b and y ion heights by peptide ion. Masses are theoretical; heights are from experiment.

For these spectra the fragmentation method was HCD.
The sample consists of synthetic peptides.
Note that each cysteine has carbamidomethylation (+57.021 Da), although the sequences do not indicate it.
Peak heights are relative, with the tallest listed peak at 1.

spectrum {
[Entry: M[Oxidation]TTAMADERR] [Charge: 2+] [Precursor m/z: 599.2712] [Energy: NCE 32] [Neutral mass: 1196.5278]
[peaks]
175.119 ... 1.00 <y(1)>; 249.090 ... 0.20 <b(2)>; 331.220 ... 0.45 <y(2)>; 421.175 ... 0.08 <b(4)>;
460.263 ... 0.59 <y(3)>; 475.230 ... 0.13 <y(8)^2+>; 525.753 ... 0.12 <y(9)^2+>; 575.290 ... 0.10 <y(4)>;
646.327 ... 0.09 <y(5)>; 777.367 ... 0.11 <y(6)>
}

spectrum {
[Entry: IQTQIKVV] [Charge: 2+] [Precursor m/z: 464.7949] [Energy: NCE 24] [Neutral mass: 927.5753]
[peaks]
118.086 ... 0.09 <y(1)>; 217.155 ... 0.15 <y(2)>; 242.150 ... 0.57 <b(2)>; 343.198 ... 0.12 <b(3)>;
344.224 ... 0.01 <y(6)^2+>; 345.250 ... 0.12 <y(3)>; 356.721 ... 0.06 <b(6)^2+>; 406.255 ... 0.24 <b(7)^2+>;
408.253 ... 0.10 <y(7)^2+>; 458.334 ... 0.08 <y(4)>; 471.256 ... 0.04 <b(4)>; 584.340 ... 0.15 <b(5)>;
586.392 ... 0.08 <y(5)>; 687.440 ... 1.00 <y(6)>; 712.435 ... 0.11 <b(6)>; 811.504 ... 0.15 <b(7)>;
815.499 ... 0.13 <y(7)>
}

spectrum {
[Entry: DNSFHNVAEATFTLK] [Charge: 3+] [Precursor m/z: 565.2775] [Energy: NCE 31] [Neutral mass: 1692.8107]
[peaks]
147.113 ... 0.36 <y(1)>; 230.077 ... 0.28 <b(2)>; 260.197 ... 0.22 <y(2)>; 305.184 ... 0.04 <y(5)^2+>;
317.109 ... 0.05 <b(3)>; 358.143 ... 0.06 <b(6)^2+>; 361.245 ... 0.25 <y(3)>; 407.678 ... 0.13 <b(7)^2+>;
508.313 ... 0.34 <y(4)>; 601.237 ... 0.07 <b(5)>; 609.361 ... 0.43 <y(5)>; 615.828 ... 0.23 <y(11)^2+>;
680.398 ... 0.68 <y(6)>; 689.362 ... 0.05 <y(12)^2+>; 715.279 ... 0.32 <b(6)>; 732.878 ... 0.28 <y(13)^2+>;
789.899 ... 0.07 <y(14)^2+>; 809.440 ... 1.00 <y(7)>; 814.348 ... 0.35 <b(7)>; 880.477 ... 0.54 <y(8)>;
885.385 ... 0.19 <b(8)>; 979.546 ... 0.05 <y(9)>; 1014.428 ... 0.07 <b(9)>; 1093.589 ... 0.18 <y(10)>
}

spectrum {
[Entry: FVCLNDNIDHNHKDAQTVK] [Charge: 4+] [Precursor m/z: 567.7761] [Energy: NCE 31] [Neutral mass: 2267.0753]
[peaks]
147.113 ... 0.20 <y(1)>; 246.181 ... 0.08 <y(2)>; 247.144 ... 0.31 <b(2)>; 347.229 ... 0.08 <y(3)>;
393.207 ... 0.04 <y(10)^3+>; 395.227 ... 0.06 <y(7)^2+>; 407.175 ... 0.18 <b(3)>; 463.756 ... 0.06 <y(8)^2+>;
475.287 ... 0.03 <y(4)>; 507.259 ... 0.05 <y(13)^3+>; 520.259 ... 0.01 <b(4)>; 520.778 ... 0.06 <y(9)^2+>;
545.601 ... 0.03 <y(14)^3+>; 546.325 ... 0.15 <y(5)>; 583.615 ... 0.11 <y(15)^3+>; 589.307 ... 0.31 <y(10)^2+>;
621.310 ... 0.17 <y(16)^3+>; 634.302 ... 0.03 <b(5)>; 646.821 ... 0.39 <y(11)^2+>; 661.352 ... 0.22 <y(6)>;
674.653 ... 0.63 <y(17)^3+>; 674.974 ... 0.77 <b(17)^3+>; 703.363 ... 0.18 <y(12)^2+>; 707.676 ... 0.07 <y(18)^3+>;
749.329 ... 0.04 <b(6)>; 760.384 ... 0.28 <y(13)^2+>; 789.446 ... 0.12 <y(7)>; 817.898 ... 0.30 <y(14)^2+>;
863.372 ... 0.03 <b(7)>; 874.919 ... 1.00 <y(15)^2+>; 926.505 ... 0.07 <y(8)>; 931.461 ... 0.20 <y(16)^2+>;
1011.477 ... 0.03 <y(17)^2+>; 1040.548 ... 0.05 <y(9)>; 1177.607 ... 0.03 <y(10)>; 1292.634 ... 0.01 <y(11)>
}

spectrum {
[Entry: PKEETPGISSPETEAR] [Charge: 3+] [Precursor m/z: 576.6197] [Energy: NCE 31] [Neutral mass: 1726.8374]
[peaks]
175.119 ... 0.07 <y(1)>; 226.155 ... 0.06 <b(2)>; 246.156 ... 0.11 <y(2)>; 341.674 ... 0.02 <b(6)^2+>;
351.674 ... 0.95 <y(6)^2+>; 355.198 ... 0.06 <b(3)>; 370.185 ... 0.08 <b(7)^2+>; 375.199 ... 0.03 <y(3)>;
395.190 ... 0.14 <y(7)^2+>; 426.727 ... 0.17 <b(8)^2+>; 470.243 ... 0.10 <b(9)^2+>; 476.246 ... 0.19 <y(4)>;
484.240 ... 0.05 <b(4)>; 513.759 ... 0.06 <b(10)^2+>; 572.286 ... 0.09 <y(11)^2+>; 585.288 ... 0.13 <b(5)>;
605.289 ... 0.17 <y(5)>; 677.330 ... 0.02 <b(13)^2+>; 682.341 ... 0.02 <b(6)>; 702.342 ... 1.00 <y(6)>;
739.362 ... 0.31 <b(7)>; 789.374 ... 0.29 <y(7)>; 852.446 ... 0.18 <b(8)>; 876.406 ... 0.47 <y(8)>;
939.478 ... 0.08 <b(9)>; 989.490 ... 0.03 <y(9)>; 1026.510 ... 0.07 <b(10)>; 1046.511 ... 0.03 <y(10)>
}

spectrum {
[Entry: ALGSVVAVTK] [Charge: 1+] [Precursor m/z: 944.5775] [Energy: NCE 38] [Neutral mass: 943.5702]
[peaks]
147.113 ... 0.30 <y(1)>; 185.128 ... 0.65 <b(2)>; 242.150 ... 0.50 <b(3)>; 248.160 ... 1.00 <y(2)>;
329.182 ... 0.62 <b(4)>; 347.229 ... 0.38 <y(3)>; 418.266 ... 0.62 <y(4)>; 428.250 ... 0.49 <b(5)>;
517.334 ... 0.35 <y(5)>; 527.319 ... 0.23 <b(6)>; 598.356 ... 0.11 <b(7)>
}

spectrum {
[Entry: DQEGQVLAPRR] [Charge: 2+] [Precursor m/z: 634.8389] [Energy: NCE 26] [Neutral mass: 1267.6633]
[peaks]
175.119 ... 0.05 <y(1)>; 244.093 ... 0.04 <b(2)>; 373.135 ... 0.03 <b(3)>; 420.264 ... 0.01 <y(7)^2+>;
428.273 ... 0.04 <y(3)>; 448.775 ... 0.16 <y(8)^2+>; 499.310 ... 0.02 <y(4)>; 513.296 ... 0.04 <y(9)^2+>;
558.215 ... 0.01 <b(5)>; 577.325 ... 1.00 <y(10)^2+>; 612.394 ... 0.03 <y(5)>; 657.284 ... 0.02 <b(6)>;
711.462 ... 0.01 <y(6)>; 770.368 ... 0.01 <b(7)>; 841.405 ... 0.01 <b(8)>; 896.542 ... 0.01 <y(8)>;
1025.585 ... 0.01 <y(9)>; 1094.559 ... 0.03 <b(10)>
}

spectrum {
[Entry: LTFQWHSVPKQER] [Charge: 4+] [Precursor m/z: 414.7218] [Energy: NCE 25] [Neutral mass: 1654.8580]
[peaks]
175.119 ... 0.05 <y(1)>; 215.139 ... 0.20 <b(2)>; 216.614 ... 0.01 <y(3)^2+>; 304.162 ... 0.01 <y(2)>;
329.188 ... 0.29 <y(5)^2+>; 378.722 ... 0.04 <y(6)^2+>; 389.540 ... 0.04 <y(9)^3+>; 408.889 ... 0.01 <b(10)^3+>;
422.238 ... 0.09 <y(7)^2+>; 432.220 ... 0.20 <y(3)>; 432.227 ... 0.20 <y(10)^3+>; 481.249 ... 1.00 <y(11)^3+>;
490.767 ... 0.32 <y(8)^2+>; 500.256 ... 0.01 <b(8)^2+>; 514.932 ... 0.77 <y(12)^3+>; 560.315 ... 0.04 <y(4)>;
583.807 ... 0.76 <y(9)^2+>; 647.836 ... 0.56 <y(10)^2+>; 657.368 ... 0.36 <y(5)>; 721.370 ... 0.11 <y(11)^2+>;
756.436 ... 0.03 <y(6)>; 843.468 ... 0.13 <y(7)>; 980.527 ... 0.03 <y(8)>
}

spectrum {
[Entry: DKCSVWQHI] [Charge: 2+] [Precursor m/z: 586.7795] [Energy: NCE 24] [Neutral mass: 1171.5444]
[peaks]
132.102 ... 0.06 <y(1)>; 244.129 ... 0.50 <b(2)>; 269.161 ... 0.61 <y(2)>; 397.219 ... 0.17 <y(3)>;
404.160 ... 0.35 <b(3)>; 465.219 ... 0.09 <y(7)^2+>; 491.192 ... 0.09 <b(4)>; 521.232 ... 0.97 <b(8)^2+>;
529.266 ... 0.59 <y(8)^2+>; 583.299 ... 0.62 <y(4)>; 590.260 ... 0.32 <b(5)>; 682.367 ... 0.15 <y(5)>;
769.399 ... 0.55 <y(6)>; 776.340 ... 0.10 <b(6)>; 904.398 ... 0.30 <b(7)>; 929.430 ... 1.00 <y(7)>;
1041.457 ... 0.07 <b(8)>
}

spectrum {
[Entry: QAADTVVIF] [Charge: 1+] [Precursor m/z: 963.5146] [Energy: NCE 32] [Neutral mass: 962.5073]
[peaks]
166.086 ... 0.04 <y(1)>; 200.103 ... 0.62 <b(2)>; 271.140 ... 0.47 <b(3)>; 279.170 ... 0.09 <y(2)>;
386.167 ... 0.87 <b(4)>; 487.215 ... 0.57 <b(5)>; 586.283 ... 1.00 <b(6)>; 685.352 ... 0.44 <b(7)>;
798.436 ... 0.03 <b(8)>
}